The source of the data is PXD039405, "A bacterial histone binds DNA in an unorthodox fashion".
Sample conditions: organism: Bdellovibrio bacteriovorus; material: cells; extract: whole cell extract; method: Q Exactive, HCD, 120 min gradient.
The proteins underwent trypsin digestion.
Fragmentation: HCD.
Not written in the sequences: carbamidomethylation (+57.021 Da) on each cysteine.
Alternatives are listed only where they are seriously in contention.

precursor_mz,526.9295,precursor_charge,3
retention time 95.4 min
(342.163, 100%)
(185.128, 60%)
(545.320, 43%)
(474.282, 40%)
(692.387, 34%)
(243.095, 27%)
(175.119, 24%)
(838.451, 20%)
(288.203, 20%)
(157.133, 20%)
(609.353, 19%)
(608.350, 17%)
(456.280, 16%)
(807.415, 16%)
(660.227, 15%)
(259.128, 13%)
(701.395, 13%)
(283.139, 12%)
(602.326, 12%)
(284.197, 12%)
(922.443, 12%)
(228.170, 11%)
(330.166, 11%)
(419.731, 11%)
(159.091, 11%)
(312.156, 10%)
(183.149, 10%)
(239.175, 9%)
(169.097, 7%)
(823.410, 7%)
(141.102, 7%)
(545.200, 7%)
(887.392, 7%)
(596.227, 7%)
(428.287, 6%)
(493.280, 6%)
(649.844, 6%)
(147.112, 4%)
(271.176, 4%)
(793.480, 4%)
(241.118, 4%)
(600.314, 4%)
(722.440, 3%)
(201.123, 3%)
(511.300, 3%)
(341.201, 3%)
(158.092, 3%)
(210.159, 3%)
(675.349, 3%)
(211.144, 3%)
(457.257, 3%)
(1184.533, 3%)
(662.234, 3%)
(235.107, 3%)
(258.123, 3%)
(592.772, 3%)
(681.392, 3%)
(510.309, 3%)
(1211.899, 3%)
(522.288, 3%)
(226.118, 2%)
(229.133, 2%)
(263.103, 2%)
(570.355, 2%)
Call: KVPANM(ox)DDFAWLR, probability 0.99
Mods: oxidation on M6 | Formula: C71H107N19O20S | Precursor mass error: +0.4 ppm | Matched intensity: 37% | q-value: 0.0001 | Species: Bdellovibrio bacteriovorus | Neutral mass: 1577.767 Da
Fragment assignments:
158.09: y1-NH3
159.09: immonium W
175.12: y1
210.16: b2-H2O
211.14: b2-NH3
228.17: b2
229.13: y3-NH3^2
271.18: y2-NH3
283.14: PAN internal
288.20: y2
457.26: y3-NH3
474.28: y3
493.28: b5-NH3
510.31: b5
545.20: PANM(ox)D internal
545.32: y4
660.23: PANM(ox)DD internal
692.39: y5
807.42: y6
887.39: b8
922.44: y7